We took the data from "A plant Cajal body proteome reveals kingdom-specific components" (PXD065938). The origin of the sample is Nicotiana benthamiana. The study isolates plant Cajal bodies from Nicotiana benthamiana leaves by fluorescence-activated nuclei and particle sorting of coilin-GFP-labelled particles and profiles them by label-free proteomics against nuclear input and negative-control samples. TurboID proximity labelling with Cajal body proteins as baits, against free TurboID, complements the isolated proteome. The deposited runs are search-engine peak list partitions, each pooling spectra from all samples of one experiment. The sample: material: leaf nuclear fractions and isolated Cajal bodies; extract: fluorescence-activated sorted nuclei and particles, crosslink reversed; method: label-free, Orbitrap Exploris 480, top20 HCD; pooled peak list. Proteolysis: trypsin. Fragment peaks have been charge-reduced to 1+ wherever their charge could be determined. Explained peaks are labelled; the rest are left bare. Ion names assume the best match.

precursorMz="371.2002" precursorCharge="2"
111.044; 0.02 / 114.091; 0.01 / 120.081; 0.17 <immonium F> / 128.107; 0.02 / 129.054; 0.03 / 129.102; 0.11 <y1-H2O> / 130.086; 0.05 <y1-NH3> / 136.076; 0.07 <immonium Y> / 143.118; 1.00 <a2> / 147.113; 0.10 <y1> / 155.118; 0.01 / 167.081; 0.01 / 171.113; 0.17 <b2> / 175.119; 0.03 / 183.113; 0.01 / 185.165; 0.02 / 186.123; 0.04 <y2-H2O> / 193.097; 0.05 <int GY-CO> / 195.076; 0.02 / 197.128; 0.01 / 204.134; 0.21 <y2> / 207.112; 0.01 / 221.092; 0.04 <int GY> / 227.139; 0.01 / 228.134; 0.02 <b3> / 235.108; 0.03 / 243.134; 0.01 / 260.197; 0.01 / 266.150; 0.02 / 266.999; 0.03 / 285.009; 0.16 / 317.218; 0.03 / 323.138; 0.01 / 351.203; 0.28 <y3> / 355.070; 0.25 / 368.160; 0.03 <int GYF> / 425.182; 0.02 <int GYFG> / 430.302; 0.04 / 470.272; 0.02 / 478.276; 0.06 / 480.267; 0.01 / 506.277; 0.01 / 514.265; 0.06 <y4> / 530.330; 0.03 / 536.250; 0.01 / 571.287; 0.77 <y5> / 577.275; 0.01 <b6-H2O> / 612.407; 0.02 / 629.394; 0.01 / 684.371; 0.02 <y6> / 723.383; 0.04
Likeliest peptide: GLGYFGK, 0.90
PTMs: none; Chemical formula: C36H52N8O9; Theoretical neutral mass: 740.3857 Da; Bonds covered: 6 of 6; Measured neutral mass: 740.386 Da